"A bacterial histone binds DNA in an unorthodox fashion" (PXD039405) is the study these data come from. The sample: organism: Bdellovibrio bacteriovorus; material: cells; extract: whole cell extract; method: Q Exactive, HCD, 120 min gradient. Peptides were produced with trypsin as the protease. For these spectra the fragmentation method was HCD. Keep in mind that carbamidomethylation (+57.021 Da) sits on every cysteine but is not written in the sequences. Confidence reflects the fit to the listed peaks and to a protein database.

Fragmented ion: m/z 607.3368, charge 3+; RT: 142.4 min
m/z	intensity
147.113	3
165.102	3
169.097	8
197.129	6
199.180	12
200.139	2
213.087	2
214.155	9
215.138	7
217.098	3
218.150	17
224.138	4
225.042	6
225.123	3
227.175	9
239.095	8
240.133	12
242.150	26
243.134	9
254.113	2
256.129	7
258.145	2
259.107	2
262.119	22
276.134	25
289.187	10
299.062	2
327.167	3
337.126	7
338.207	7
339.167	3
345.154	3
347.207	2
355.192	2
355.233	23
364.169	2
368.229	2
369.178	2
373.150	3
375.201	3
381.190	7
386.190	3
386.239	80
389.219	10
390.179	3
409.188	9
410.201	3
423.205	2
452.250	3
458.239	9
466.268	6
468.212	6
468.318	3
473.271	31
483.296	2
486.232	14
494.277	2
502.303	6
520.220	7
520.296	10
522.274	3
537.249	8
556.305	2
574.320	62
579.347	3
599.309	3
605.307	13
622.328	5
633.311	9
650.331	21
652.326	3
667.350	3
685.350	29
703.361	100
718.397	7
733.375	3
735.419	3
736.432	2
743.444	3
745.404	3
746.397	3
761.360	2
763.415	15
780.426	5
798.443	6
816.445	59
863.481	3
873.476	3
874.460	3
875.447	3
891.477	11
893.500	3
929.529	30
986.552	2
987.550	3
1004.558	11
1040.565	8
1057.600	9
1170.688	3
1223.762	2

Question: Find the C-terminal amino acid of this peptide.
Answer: Residue: lysine (K).

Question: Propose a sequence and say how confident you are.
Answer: GGFFQLLQLLETSPAAK
How sure: very high

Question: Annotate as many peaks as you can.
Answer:
ion	m/z
y1	147.11
PA internal	169.10
LL-CO internal	199.18
y2-H2O	200.14
QL-CO internal	214.16
LE-CO internal	215.14
y2	218.15
LE-H2O internal	225.12
LL internal	227.18
PAA internal	240.13
QL internal	242.15
LE internal	243.13
SPA internal	256.13
b3	262.12
FQ internal	276.13
y3	289.19
SPAA internal	327.17
QLL internal	355.23
y4-H2O	368.23
a4	381.19
y4	386.24
FQL internal	389.22
b4	409.19
FFQ internal	423.21
LLQL internal	468.32
y5	473.27
QLLQ internal	483.30
FQLL internal	502.30
b5-NH3	520.22
y10-H2O++	520.30
b5	537.25
y6-H2O	556.31
y6	574.32
b6-NH3	633.31
b6	650.33
y7-H2O	685.35
y7	703.36
a7	735.42
b7-H2O	745.40
b7	763.42
y8-H2O	798.44
y8	816.45
a8	863.48
b8	891.48
y9	929.53
b9-H2O	986.55
b9	1004.56
y10-NH3	1040.57
y10	1057.60

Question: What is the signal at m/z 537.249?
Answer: m/z 537.249 is identified as b5, representing the first 5 residues (GGFFQ), charge 1+.

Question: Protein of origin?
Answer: Flagellar motor switch protein FliG C-terminal domain-containing protein (B9G79_14110, A0A1Z3NB04, Bdellovibrio bacteriovorus), residues 11 to 27.

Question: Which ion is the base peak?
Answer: m/z 703.361: y7, the last 7 residues (ETSPAAK), charge 1+.